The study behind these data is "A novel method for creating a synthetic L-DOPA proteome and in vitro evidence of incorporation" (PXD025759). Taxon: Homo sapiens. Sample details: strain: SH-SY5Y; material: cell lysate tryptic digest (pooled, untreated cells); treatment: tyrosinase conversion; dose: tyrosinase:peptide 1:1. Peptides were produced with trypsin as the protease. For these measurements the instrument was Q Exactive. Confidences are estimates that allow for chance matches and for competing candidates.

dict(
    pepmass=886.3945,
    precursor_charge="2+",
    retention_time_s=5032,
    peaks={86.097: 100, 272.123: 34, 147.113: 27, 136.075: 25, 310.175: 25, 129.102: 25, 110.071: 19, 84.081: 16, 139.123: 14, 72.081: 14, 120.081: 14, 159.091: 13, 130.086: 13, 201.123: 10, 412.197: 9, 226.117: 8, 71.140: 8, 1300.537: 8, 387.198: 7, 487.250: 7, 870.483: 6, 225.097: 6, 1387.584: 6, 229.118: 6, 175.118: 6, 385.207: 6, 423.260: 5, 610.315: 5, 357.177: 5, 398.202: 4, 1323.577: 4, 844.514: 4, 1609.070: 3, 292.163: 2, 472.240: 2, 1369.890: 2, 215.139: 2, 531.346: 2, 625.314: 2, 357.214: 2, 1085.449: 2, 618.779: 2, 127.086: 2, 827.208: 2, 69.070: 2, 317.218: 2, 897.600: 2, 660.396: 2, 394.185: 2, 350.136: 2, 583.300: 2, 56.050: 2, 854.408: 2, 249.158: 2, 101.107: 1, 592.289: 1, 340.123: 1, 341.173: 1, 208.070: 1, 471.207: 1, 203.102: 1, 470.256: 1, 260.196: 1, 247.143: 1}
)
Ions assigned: 147.113 is y_1 +K; 310.175 is y_2 +Y; 423.260 is y_3 +I; 625.314 is y_5 +SD; 1300.537 is y_10; 1387.584 is y_11 +S; 272.123 is b_2 +(+43.01)-DL; 385.207 is b_3 +I; 472.240 is b_4 +S; 129.102 is y_1-H2O; 130.086 is y_1-NH3; 292.163 is y_2-H2O; 1323.577 is y_11-CH4SO; 357.214 is a_3; 201.123 is internal IS; 225.097 is internal SH; 229.118 is internal DI; 340.123 is internal SHD; 350.136 is internal FSD; 84.081 is imm(K-NH3); 86.097 is imm(L/I); 101.107 is imm(K); 110.071 is imm(H); 120.081 is imm(F); 136.075 is imm(Y)
ID: (+43.01)-DLISHDEM(+15.99)FSDIYK [0.85]; else another sequence or form [0.15]
Error: -1.5 ppm
Matched intensity: 70%
From protein: Translationally-controlled tumor protein (TPT1, P13693)
Neutral mass: 1770.774 Da